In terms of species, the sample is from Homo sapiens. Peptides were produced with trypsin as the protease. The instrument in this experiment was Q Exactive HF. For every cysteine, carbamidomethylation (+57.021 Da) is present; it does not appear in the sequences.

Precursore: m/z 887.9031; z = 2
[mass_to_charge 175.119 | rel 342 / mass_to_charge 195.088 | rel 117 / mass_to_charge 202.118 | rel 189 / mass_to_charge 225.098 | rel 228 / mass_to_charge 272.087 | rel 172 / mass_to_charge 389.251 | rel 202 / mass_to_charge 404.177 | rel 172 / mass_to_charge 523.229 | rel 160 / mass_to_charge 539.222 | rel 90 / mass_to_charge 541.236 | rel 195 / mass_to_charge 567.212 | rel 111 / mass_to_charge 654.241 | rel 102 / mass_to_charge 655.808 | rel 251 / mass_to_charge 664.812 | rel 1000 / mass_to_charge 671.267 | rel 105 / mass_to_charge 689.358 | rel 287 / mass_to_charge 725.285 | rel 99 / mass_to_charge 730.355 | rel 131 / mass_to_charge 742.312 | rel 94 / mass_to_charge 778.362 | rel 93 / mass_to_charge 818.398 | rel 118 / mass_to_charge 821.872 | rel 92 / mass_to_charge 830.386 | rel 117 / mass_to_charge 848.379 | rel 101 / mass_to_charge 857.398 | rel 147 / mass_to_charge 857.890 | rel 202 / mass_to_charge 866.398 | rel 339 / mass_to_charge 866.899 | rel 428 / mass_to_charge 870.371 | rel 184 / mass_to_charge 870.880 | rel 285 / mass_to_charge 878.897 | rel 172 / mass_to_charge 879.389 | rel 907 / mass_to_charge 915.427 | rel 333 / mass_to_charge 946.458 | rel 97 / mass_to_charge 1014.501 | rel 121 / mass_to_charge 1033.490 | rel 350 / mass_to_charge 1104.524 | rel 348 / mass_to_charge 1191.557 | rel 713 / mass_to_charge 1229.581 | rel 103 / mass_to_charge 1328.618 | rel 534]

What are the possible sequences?
1. DSSR[Deamidated]HSASQEGQDTIR: 90%

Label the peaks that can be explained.
y1: 175.119
int(HS): 225.098
b3-H2O: 272.087
y3: 389.251
b5-NH3: 567.212
b6-NH3: 654.241
y12-H2O^2: 655.808
y12^2: 664.812
b6: 671.267
y6: 689.358
b7-NH3: 725.285
b7: 742.312
y14-NH3^2: 778.362
y7: 818.398
y15-NH3^2: 821.872
y15^2: 830.386
p-H2O^2: 878.897
p-NH3^2: 879.389
y8: 946.458
y9: 1033.490
y10: 1104.524
y11: 1191.557
y12: 1328.618